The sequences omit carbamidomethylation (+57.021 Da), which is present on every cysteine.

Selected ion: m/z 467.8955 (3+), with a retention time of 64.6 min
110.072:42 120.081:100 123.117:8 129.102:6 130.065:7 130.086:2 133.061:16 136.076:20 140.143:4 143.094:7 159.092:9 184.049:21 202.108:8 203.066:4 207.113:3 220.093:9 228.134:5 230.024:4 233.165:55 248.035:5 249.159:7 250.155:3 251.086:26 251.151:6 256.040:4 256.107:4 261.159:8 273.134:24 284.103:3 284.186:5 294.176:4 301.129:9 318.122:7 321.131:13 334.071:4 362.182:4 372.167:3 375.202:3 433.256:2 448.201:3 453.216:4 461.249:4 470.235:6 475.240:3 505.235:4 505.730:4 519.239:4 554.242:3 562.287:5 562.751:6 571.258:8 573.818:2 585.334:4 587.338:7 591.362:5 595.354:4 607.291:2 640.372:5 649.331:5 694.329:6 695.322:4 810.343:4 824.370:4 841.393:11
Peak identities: [(133.061, "y1"), (220.093, "y2"), (470.235, "y4"), (607.291, "y5"), (694.329, "y6"), (841.393, "y7"), (571.258, "y9 2+"), (261.159, "b2"), (375.202, "b3"), (203.066, "y2-NH3"), (824.370, "y7-NH3"), (505.235, "y8-H2O 2+"), (505.730, "y8-NH3 2+"), (562.751, "y9-NH3 2+"), (233.165, "a2"), (228.134, "internal-IN"), (251.151, "internal-HL"), (273.134, "internal-NW-CO"), (301.129, "internal-NW"), (372.167, "internal-FSH"), (448.201, "internal-NWF"), (475.240, "internal-SHHL"), (110.072, "imm. H"), (120.081, "imm. F"), (159.092, "imm. W")]
Candidates: {"FINWFSHHLSN": "99%"}
Intensity explained: 59% | Bonds covered: 8 of 10 | From protein: Nuclear cap-binding protein subunit 1 (NCBP1, Q09161) | Protein's organism: Homo sapiens | Order taken from the database: F1-I2, H8-L9

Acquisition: Sample species: Homo sapiens. Experimental condition: strain: Jurkat; extract: K-GG peptide immunoprecipitation; method: SILAC triple labelling (light/medium/heavy), basic reversed-phase fractionation; fraction: basic reversed-phase fraction 5. Fragmented by HCD.